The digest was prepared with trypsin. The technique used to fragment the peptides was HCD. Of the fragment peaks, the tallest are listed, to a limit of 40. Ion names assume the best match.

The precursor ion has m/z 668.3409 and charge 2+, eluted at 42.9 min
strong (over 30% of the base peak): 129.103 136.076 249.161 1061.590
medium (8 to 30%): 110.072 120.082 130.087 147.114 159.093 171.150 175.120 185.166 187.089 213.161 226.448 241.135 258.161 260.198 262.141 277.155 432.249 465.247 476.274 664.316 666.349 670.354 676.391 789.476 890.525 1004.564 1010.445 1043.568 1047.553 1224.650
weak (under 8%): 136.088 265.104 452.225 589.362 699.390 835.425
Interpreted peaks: 175.120 y1, 452.225 y3, 664.316 y5, 1010.445 y8, 213.161 b2, 185.166 a2, 136.076 imm(Y)
Sequence: VLLTMNPDNYR (confidence 99%)
PTMs: none; Theoretical neutral mass: 1334.6653 Da; Intensity explained: 23%; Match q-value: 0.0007; Residues whose order the peaks leave open: V1-L2, T4-N6, P7-D8, N9-Y10